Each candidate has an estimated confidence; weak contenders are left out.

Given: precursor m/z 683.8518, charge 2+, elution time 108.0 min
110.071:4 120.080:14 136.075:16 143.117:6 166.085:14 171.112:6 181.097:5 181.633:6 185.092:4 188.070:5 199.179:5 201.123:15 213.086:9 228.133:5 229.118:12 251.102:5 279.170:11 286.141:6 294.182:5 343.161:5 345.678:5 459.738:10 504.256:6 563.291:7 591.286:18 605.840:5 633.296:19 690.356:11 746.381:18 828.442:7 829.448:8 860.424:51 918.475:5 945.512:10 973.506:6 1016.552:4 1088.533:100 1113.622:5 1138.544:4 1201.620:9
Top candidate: ARFEELNIDLF
Assignment confidence: confident, 99%
Modifications: none
Calculated mass: 1365.6929 Da
Precursor error: -2.8 ppm
Share of listed intensity explained: 63%
Bonds covered: 7 of 10
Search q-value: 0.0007
Protein's organism: Arabidopsis thaliana
Residues whose order the peaks leave open: A1-E4
Peak labels: 120.080 immonium F, 166.085 y1, 201.123 int. ID-CO, 228.133 int. LN, 229.118 int. ID, 279.170 y2, 343.161 int. NID, 504.256 b4, 633.296 b5, 746.381 b6, 860.424 b7, 945.512 a8, 973.506 b8, 1088.533 b9, 1201.620 b10

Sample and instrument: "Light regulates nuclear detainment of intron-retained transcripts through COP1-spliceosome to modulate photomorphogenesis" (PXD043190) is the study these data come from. The sample under study is from Arabidopsis thaliana. The sample: genotype: DCS2 overexpression (YFP tag); treatment: immunoprecipitation bait DCS2 (YFP tag). The enzyme used for digestion was trypsin. The instrument in this experiment was Orbitrap Fusion; ions were fragmented by HCD.